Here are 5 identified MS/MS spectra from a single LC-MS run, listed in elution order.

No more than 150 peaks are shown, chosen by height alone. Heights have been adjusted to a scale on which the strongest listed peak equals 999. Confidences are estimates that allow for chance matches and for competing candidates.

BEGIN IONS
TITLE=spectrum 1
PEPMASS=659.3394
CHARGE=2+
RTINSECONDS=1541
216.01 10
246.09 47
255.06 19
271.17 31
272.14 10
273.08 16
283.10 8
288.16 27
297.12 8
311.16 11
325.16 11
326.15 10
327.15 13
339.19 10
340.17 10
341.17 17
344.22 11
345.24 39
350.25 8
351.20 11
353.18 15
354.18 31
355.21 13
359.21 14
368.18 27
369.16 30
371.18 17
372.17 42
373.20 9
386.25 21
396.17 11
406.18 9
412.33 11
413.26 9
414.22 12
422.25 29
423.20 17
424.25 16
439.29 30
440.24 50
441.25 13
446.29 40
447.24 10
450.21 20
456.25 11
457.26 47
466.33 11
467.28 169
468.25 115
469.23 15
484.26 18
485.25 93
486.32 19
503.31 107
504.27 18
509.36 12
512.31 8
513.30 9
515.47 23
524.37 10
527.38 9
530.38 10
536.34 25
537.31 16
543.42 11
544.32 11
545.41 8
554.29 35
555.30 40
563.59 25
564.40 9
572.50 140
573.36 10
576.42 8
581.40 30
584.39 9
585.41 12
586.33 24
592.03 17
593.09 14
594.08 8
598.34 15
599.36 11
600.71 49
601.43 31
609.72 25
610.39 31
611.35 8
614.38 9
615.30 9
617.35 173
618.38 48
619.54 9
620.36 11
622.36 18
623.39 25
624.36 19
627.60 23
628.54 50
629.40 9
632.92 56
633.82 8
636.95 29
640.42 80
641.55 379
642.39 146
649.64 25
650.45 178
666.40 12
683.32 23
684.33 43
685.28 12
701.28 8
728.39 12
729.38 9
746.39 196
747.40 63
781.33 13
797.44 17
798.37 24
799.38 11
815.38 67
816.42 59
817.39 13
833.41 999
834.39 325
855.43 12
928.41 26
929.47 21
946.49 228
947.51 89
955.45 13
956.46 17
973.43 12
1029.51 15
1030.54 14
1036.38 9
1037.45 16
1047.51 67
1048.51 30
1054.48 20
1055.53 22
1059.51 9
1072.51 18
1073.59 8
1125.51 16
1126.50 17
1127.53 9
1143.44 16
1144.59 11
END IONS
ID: VGNTLSENGTVAR
ID confidence: 99%
Error: -3.2 ppm; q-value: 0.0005
Peak assignments: 246.09 y2; 345.24 y3; 446.29 y4; 503.31 y5; 617.35 y6; 746.39 y7; 833.41 y8; 946.49 y9; 1047.51 y10; 581.40 y11++; 271.17 b3; 372.17 b4; 485.25 b5; 928.41 y9-H2O; 354.18 b4-H2O; 467.28 b5-H2O; 554.29 b6-H2O; 555.30 b6-NH3; 683.32 b7-H2O; 684.33 b7-NH3; 798.37 b8-NH3; 1054.48 b11-H2O; 1055.53 b11-NH3; 457.26 a5; 572.50 y11-H2O++ or b6; 650.45 p-H2O++; 373.20 b4 iso1; 447.24 y4 iso1; 486.32 b5 iso1; 504.27 y5 iso1; 618.38 y6 iso1; 685.28 b7-NH3 iso1; 747.40 y7 iso1; 799.38 b8-NH3 iso1; 834.39 y8 iso1; 947.51 y9 iso1; 1048.51 y10 iso1

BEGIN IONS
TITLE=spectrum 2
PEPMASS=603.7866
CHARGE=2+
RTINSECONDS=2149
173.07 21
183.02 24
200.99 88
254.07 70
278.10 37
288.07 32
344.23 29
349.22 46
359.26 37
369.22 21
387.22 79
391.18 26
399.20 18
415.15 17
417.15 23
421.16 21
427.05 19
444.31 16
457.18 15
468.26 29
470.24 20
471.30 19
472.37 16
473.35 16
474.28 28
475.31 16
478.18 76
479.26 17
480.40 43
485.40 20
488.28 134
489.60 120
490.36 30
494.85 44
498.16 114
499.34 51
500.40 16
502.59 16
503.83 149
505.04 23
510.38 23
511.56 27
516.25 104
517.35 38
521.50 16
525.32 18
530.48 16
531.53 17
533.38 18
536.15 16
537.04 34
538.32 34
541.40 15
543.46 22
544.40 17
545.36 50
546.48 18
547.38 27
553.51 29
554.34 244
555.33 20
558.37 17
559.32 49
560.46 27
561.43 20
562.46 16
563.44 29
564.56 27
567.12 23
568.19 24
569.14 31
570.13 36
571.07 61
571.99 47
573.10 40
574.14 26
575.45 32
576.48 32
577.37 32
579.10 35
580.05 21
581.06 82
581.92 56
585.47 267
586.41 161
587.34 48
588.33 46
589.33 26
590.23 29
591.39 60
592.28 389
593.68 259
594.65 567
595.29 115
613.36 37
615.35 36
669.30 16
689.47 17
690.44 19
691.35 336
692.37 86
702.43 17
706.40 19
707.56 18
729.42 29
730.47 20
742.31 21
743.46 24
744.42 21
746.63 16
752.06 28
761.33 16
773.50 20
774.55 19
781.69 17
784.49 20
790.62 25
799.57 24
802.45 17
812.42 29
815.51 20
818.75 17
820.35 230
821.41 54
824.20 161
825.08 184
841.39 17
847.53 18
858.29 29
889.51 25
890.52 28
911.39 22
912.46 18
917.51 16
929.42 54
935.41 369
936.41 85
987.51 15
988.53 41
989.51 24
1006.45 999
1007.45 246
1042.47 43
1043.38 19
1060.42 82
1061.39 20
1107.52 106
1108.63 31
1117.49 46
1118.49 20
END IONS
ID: VTADEVNEAMK
ID confidence: 99%
Error: -1.0 ppm; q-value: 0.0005
Peak assignments: 278.10 y2; 349.22 y3; 478.18 y4; 592.28 y5; 691.35 y6; 820.35 y7; 935.41 y8; 1006.45 y9; 503.83 y9++; 1107.52 y10; 554.34 y10++; 200.99 b2; 387.22 b4; 516.25 b5; 615.35 b6; 729.42 b7; 858.29 b8; 929.42 b9; 1060.42 b10; 988.53 y9-H2O; 183.02 b2-H2O; 254.07 b3-H2O; 369.22 b4-H2O; 498.16 b5-H2O; 911.39 b9-H2O; 1042.47 b10-H2O; 173.07 a2; 359.26 a4; 594.65 p-H2O++; 479.26 y4 iso1; 499.34 b5-H2O iso1; 517.35 b5 iso1; 692.37 y6 iso1; 821.41 y7 iso1; 936.41 y8 iso1; 1007.45 y9 iso1; 1061.39 b10 iso1; 1108.63 y10 iso1

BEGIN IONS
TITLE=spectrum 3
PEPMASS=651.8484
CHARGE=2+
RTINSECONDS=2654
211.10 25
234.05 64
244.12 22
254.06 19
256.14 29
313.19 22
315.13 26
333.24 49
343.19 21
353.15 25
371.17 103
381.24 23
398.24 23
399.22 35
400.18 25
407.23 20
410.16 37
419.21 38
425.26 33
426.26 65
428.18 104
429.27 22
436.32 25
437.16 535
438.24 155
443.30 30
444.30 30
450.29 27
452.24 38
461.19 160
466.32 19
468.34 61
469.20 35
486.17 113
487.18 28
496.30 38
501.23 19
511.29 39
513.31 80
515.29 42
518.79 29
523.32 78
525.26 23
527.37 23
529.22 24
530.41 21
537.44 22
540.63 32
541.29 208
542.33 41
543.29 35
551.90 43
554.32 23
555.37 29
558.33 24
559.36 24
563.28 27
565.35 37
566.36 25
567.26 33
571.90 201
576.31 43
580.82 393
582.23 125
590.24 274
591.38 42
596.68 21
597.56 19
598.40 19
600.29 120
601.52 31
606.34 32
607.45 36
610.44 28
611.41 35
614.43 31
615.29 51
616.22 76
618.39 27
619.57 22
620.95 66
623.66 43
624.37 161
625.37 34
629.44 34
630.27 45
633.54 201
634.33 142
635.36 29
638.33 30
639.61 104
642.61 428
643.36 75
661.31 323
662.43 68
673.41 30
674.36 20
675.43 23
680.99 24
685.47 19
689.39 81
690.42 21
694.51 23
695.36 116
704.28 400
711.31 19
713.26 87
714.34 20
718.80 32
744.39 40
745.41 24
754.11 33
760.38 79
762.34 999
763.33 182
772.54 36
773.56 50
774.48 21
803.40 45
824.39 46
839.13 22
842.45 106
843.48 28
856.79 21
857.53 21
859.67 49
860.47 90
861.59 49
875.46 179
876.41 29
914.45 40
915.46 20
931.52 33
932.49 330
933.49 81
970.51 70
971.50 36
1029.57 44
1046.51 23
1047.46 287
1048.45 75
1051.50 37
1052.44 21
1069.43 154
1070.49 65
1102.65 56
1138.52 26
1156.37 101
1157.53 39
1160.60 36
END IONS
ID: AALDGLTAEQVSK
ID confidence: 99%
Error: -0.3 ppm; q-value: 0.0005
Peak assignments: 234.05 y2; 333.24 y3; 461.19 y4; 590.24 y5; 661.31 y6; 762.34 y7; 875.46 y8; 932.49 y9; 1047.46 y10; 1160.60 y11; 580.82 y11++; 256.14 b3; 371.17 b4; 428.18 b5; 541.29 b6; 713.26 b8; 842.45 b9; 970.51 b10; 1069.43 b11; 315.13 y3-H2O; 744.39 y7-H2O; 914.45 y9-H2O; 571.90 y11-H2O++; 353.15 b4-H2O; 410.16 b5-H2O; 624.37 b7-H2O; 695.36 b8-H2O; 824.39 b9-H2O; 1051.50 b11-H2O; 1138.52 b12-H2O; 343.19 a4; 513.31 a6; 642.61 p-H2O++; 429.27 b5 iso1; 542.33 b6 iso1; 591.38 y5 iso1; 625.37 b7-H2O iso1; 662.43 y6 iso1; 714.34 b8 iso1; 763.33 y7 iso1; 843.48 b9 iso1; 876.41 y8 iso1; 933.49 y9 iso1; 971.50 b10 iso1; 1048.45 y10 iso1; 1070.49 b11 iso1

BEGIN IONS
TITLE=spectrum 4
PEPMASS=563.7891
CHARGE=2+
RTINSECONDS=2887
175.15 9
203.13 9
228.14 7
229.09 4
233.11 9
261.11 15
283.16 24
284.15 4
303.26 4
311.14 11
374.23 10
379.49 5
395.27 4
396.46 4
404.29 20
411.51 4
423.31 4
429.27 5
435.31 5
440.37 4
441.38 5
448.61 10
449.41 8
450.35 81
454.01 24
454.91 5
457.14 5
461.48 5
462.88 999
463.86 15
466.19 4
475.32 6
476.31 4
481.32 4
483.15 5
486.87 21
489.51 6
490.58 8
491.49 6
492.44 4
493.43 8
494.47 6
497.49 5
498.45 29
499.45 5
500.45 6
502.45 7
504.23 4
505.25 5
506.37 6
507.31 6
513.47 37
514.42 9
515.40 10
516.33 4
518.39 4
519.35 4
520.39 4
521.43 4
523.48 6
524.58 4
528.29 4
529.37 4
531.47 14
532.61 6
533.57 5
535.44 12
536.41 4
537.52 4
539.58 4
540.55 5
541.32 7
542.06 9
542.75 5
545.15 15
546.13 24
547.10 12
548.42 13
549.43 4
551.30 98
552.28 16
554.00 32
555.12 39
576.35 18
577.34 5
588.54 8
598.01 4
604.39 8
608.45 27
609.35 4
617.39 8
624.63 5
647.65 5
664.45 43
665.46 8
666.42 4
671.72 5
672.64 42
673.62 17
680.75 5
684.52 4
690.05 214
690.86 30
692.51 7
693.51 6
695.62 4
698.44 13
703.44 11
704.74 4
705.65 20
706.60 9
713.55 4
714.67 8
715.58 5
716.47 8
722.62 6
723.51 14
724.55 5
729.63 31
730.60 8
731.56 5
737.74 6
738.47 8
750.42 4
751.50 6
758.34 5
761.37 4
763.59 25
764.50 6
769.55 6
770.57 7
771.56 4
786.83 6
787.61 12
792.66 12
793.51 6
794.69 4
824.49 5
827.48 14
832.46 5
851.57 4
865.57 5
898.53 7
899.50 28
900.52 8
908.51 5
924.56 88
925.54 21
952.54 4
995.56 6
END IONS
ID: MAPYIFTQR
ID confidence: 99%
Error: -0.4 ppm; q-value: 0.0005
Peak assignments: 551.30 y4; 664.45 y5; 924.56 y7; 462.88 y7++; 498.45 y8++; 283.16 b3-NH3; 552.28 y4 iso1; 665.46 y5 iso1; 925.54 y7 iso1

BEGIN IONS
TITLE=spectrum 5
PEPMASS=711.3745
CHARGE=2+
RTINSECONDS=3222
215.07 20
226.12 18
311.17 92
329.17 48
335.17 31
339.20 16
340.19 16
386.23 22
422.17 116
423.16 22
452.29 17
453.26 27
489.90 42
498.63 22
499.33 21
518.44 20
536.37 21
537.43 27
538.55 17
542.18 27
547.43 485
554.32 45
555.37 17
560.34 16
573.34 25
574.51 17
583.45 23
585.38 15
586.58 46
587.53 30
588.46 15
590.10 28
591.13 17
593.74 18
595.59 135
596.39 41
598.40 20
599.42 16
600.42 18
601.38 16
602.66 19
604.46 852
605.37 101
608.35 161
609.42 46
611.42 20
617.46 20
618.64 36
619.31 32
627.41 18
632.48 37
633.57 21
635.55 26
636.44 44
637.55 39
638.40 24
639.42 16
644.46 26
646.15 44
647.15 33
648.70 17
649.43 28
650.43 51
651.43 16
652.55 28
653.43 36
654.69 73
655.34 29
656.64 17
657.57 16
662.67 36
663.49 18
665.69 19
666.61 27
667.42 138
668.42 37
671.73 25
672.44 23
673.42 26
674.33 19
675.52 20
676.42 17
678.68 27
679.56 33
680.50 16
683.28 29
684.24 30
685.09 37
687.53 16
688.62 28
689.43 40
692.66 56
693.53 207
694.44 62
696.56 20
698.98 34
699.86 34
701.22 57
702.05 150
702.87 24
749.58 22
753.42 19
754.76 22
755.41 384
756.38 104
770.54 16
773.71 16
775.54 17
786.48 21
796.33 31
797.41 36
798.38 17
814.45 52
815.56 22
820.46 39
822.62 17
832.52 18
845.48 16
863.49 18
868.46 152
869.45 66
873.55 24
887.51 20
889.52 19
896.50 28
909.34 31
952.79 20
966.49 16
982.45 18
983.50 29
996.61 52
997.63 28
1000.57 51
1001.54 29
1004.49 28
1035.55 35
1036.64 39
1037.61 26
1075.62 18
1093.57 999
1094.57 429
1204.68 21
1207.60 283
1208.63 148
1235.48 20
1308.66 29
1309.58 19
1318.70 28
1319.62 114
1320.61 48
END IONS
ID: ITNPQIFWSTSK
ID confidence: 99%
Error: -0.4 ppm; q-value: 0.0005
Peak assignments: 335.17 y3; 422.17 y4; 608.35 y5; 755.41 y6; 868.46 y7; 996.61 y8; 1093.57 y9; 547.43 y9++; 1207.60 y10; 604.46 y10++; 1308.66 y11; 215.07 b2; 329.17 b3; 554.32 b5; 667.42 b6; 814.45 b7; 1000.57 b8; 595.59 y10-H2O++; 311.17 b3-H2O; 536.37 b5-H2O; 649.43 b6-H2O; 650.43 b6-NH3; 797.41 b7-NH3; 983.50 b8-NH3; 786.48 a7; 702.05 p-H2O++; 423.16 y4 iso1; 555.37 b5 iso1; 609.42 y5 iso1; 651.43 b6-NH3 iso1; 668.42 b6 iso1; 756.38 y6 iso1; 798.38 b7-NH3 iso1; 815.56 b7 iso1; 869.45 y7 iso1; 997.63 y8 iso1; 1001.54 b8 iso1; 1094.57 y9 iso1; 1208.63 y10 iso1; 1309.58 y11 iso1

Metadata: The digesting enzyme was trypsin. Peptides were fragmented with CID and the spectra were recorded on LTQ Orbitrap Velos. Expect fragment mass errors of up to 0.5 m/z.